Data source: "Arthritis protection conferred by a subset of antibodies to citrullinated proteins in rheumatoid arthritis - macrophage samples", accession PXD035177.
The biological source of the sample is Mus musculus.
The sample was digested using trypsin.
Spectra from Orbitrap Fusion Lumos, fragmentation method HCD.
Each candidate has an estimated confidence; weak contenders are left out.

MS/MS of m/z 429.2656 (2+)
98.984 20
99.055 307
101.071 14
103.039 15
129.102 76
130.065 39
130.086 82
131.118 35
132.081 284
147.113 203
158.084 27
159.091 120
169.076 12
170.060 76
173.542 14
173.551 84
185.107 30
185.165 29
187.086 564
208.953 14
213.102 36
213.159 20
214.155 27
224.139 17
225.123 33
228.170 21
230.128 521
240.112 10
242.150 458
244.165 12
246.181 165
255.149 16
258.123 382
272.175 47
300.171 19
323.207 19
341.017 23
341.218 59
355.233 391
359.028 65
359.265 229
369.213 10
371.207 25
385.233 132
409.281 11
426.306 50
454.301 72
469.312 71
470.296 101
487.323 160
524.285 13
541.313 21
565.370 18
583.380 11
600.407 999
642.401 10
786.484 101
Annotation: 147.113 y1, 246.181 y2, 359.265 y3, 487.323 y4, 244.165 y4^2+, 600.407 y5, 786.484 y6, 258.123 b2, 371.207 b3, 129.102 y1-H2O, 130.086 y1-NH3, 228.170 y2-H2O, 469.312 y4-H2O, 470.296 y4-NH3, 583.380 y5-NH3, 385.233 y6-NH3^2+, 240.112 b2-H2O, 230.128 a2, 185.165 internal LV-CO, 213.159 internal LV, 214.155 internal LQ-CO, 242.150 internal LQ, 272.175 internal WL-CO, 300.171 internal WL, 341.218 internal QLV, 355.233 internal LQL, 454.301 internal LQLV, 541.313 internal WLQL, 101.071 Imm-Q, 159.091 Imm-W
Match: AWLQLVK
Conf.: almost certain, 99%
Mods: none
Formula: C42H68N10O9
Matched intensity: 71%
Cleavages seen: 6 of 6
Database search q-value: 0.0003
Protein: E3 ubiquitin-protein ligase RNF213 (Rnf213, E9Q555)
Residues: 3831-3837
Taxon: Mus musculus
Observed mass: 856.517 Da
Residues whose order the peaks leave open: none